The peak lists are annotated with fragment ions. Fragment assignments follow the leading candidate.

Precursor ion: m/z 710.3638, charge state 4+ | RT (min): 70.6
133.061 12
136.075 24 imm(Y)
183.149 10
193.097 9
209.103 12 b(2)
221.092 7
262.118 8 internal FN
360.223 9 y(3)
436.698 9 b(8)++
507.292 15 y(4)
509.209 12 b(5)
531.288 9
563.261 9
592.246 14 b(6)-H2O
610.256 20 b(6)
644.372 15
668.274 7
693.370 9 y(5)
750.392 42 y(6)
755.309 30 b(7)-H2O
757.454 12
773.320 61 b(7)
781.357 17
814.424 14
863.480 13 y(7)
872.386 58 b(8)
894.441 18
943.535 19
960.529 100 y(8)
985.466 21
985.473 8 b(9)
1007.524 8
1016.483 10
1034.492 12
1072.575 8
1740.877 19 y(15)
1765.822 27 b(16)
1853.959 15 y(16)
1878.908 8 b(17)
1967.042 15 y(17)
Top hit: AHGNETYVLLNNTSHNIPLGWFNVK
Conf.: 99%
Also possible: n/a
Mods: none
Calculated monoisotopic mass: 2837.4249 Da
Precursor mass error: +0.4 ppm
Intensity explained: 71%
Residues whose order the peaks leave open: A1-H2, G3-E5, N11-N16, N23-K25

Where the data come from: The biological material was derived from Staphylococcus aureus. Experimental condition: extract: insoluble protein fraction, trypsin digest. Proteolysis: trypsin. Tandem mass spectra were obtained on Q Exactive.